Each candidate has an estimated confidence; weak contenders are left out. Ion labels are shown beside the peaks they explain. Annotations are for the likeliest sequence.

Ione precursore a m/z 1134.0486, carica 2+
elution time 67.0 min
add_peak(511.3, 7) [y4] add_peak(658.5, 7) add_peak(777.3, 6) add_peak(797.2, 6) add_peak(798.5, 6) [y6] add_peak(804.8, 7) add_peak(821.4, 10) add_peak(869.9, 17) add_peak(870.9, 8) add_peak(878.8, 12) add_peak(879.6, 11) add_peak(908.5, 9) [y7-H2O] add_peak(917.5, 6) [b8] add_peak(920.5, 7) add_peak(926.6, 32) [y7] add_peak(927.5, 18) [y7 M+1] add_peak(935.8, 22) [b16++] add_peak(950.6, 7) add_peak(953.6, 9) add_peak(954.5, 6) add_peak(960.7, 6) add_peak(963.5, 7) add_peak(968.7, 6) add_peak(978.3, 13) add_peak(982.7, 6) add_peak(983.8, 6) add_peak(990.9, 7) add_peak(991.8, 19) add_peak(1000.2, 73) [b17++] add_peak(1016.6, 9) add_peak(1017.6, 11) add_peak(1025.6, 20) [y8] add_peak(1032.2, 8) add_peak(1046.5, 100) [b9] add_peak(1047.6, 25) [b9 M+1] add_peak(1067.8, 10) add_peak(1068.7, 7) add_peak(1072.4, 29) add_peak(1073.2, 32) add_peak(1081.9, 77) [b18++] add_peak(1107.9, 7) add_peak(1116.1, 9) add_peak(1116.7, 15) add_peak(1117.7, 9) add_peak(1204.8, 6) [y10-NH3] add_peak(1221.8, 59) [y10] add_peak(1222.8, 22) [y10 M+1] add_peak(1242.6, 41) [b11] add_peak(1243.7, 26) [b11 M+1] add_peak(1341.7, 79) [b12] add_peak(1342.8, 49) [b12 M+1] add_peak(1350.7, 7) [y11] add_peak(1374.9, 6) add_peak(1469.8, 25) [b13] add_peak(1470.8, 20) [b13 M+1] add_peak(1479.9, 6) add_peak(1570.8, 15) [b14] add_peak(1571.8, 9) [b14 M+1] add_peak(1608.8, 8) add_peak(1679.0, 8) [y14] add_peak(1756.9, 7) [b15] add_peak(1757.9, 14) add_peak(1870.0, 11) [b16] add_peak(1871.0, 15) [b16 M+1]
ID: MIENTAKEEPVVQTWLEYS
Chance of being right: 0.99
Close rivals: nothing close
Chemical formula: C101H155N23O34S
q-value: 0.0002
Precursor neutral mass: 2266.083 Da
Order not fixed by the main ion series: M1-T5, A6-E8, P10-V11

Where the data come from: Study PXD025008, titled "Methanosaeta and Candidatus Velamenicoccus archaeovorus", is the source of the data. Experimental condition: run type: fraction series; organism: Methanosaeta and Candidatus Velamenicoccus archaeovorus (enrichment culture); material: cells; medium: methanogenic medium with limonene as carbon source; extract: 10 000 S pellet (10kS cells); fraction: gel slice 01. Digestion of the proteins employed trypsin. Measured on LTQ Orbitrap Velos (CID). MS2 resolution: low (0.5 m/z tolerance).